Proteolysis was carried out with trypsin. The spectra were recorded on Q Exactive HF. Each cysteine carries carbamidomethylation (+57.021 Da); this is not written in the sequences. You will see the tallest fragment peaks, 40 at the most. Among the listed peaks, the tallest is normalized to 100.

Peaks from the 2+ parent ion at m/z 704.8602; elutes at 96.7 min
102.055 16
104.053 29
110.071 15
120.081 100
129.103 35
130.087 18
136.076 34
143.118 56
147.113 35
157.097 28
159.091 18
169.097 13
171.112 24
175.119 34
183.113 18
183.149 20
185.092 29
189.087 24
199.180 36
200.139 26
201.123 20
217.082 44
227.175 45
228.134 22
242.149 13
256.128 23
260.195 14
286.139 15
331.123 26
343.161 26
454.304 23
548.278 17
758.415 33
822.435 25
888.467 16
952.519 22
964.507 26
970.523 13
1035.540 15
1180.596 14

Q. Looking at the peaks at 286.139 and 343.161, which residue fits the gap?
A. Taking the difference yields 57.022, in agreement with glycine (G), residue mass 57.021.

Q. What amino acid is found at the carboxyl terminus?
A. It is lysine (K).

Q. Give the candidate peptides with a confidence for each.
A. {"GIDGMIAFENTIK": "99%"}

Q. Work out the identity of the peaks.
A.
immonium F: 120.081
a2: 143.118
y1: 147.113
y1-H2O: 129.103
immonium M: 104.053
b4: 343.161
y7: 822.435
b2: 171.112
y1-NH3: 130.087
immonium E: 102.055
b3: 286.139
y2: 260.195